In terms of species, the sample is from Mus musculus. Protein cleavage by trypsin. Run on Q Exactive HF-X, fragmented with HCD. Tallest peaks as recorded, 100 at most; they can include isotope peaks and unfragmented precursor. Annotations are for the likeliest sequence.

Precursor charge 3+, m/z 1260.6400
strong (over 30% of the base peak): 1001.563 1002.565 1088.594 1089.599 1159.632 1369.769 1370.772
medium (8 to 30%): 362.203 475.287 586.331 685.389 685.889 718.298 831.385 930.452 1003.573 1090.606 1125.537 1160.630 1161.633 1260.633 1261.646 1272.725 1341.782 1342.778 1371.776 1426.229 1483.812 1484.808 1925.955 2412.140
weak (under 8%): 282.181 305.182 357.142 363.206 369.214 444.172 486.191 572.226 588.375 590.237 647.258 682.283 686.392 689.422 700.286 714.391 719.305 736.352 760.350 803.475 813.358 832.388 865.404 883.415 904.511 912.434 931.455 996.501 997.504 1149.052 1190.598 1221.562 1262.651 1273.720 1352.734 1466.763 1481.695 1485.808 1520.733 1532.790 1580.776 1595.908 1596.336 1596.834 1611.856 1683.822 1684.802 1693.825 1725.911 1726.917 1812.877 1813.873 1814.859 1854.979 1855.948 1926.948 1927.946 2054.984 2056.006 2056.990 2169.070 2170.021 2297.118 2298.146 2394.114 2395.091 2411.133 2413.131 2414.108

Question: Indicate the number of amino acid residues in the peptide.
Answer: 36 residues in total.

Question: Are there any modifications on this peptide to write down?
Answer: The answer is no.

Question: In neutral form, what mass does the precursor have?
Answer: 3778.898 Da, i.e. (m/z − 1.00728) × 3.

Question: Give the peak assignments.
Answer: int PLA = 282.181 | y3 = 305.182 | b4-H2O = 357.142 | y4 = 362.203 | y4 isotope = 363.206 | int PLAS = 369.214 | b5-H2O = 444.172 | y5 = 475.287 | int ENQN = 486.191 | b6-H2O = 572.226 | y6 = 588.375 | b6 = 590.237 | b7 = 647.258 | y14 2+ = 685.389 | y14 2+ isotope = 685.889 | y14 2+ 2nd isotope = 686.392 | y7 = 689.422 | b8-H2O = 700.286 | b8 = 718.298 | b8 isotope = 719.305 | y8 = 803.475 | b9 = 831.385 | b9 isotope = 832.388 | y9 = 904.511 | b10-H2O = 912.434 | b10 = 930.452 | b10 isotope = 931.455 | y10 = 1001.563 | y10 isotope = 1002.565 | y10 2nd isotope = 1003.573 | y11 = 1088.594 | y11 isotope = 1089.599 | y11 2nd isotope = 1090.606 | b21 2+ = 1149.052 | y12 = 1159.632 | y12 isotope = 1160.630 | y12 2nd isotope = 1161.633 | b12 = 1190.598 | precursor 3+ = 1260.633 | y13 = 1272.725 | y13 isotope = 1273.720 | y14-NH3 = 1352.734 | y14 = 1369.769 | y14 isotope = 1370.772 | y14 2nd isotope = 1371.776 | y15-NH3 = 1466.763 | y15 = 1483.812 | y15 isotope = 1484.808 | y15 2nd isotope = 1485.808 | b15 = 1520.733 | y16 = 1611.856 | b16 = 1683.822 | y17 = 1725.911 | y17 isotope = 1726.917 | b17 = 1812.877 | b17 isotope = 1813.873 | y18 = 1854.979 | b18 = 1925.955 | b18 isotope = 1926.948 | b18 2nd isotope = 1927.946 | b19 = 2054.984 | b20 = 2169.070 | b21 = 2297.118 | b22-NH3 = 2394.114 | b22 = 2411.133 | b22 isotope = 2412.140 | b22 2nd isotope = 2413.131

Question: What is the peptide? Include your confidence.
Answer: ADTSSQGALVFLSKDYEIENQNPLASPTNTLLGSAK
How sure: near certain